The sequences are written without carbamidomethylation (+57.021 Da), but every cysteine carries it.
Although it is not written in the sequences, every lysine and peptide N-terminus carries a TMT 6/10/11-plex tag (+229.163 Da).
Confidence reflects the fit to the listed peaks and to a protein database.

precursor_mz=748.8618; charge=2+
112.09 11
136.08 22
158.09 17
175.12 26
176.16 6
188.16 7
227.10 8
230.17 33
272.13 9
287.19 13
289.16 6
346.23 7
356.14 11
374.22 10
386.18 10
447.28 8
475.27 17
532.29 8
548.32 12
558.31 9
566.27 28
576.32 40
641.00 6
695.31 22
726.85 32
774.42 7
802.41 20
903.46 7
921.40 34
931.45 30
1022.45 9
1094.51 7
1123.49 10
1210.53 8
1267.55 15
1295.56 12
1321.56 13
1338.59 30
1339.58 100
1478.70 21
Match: GSTTPEEYNGGR (0.99)
Modified residues: only the fixed ones
Formula: C59[13C]4H98N17[15N]O24
Theoretical neutral mass: 1495.7106 Da
Cleavages seen: 9 of 11
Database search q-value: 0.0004
Source protein: protein disulfide-isomerase (NEMVEDRAFT_v1g239368, A7RMG9)
Location: 105-116
Residues the ladder does not order: P5-E6
Explained peaks: 175.12 -> y1 | 289.16 -> y3 | 566.27 -> y5 | 695.31 -> y6 | 921.40 -> y8 | 1022.45 -> y9 | 1123.49 -> y10 | 1210.53 -> y11 | 287.19 -> b1 | 374.22 -> b2 | 475.27 -> b3 | 576.32 -> b4 | 802.41 -> b6 | 931.45 -> b7 | 1094.51 -> b8 | 158.09 -> y1-17 | 272.13 -> y3-17 | 386.18 -> y4-17 | 558.31 -> b4-18 | 346.23 -> a2 | 447.28 -> a3 | 548.32 -> a4 | 774.42 -> a6 | 903.46 -> a7 | 227.10 -> internal PE | 356.14 -> internal PEE | 112.09 -> immonium R-17 | 136.08 -> immonium Y | 230.17 -> tag ion

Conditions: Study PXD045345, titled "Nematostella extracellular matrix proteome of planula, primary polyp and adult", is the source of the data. Sample from Nematostella vectensis. Experimental condition: material: decellularized mesoglea (extracellular matrix). The protease here was trypsin. Measured on Q Exactive.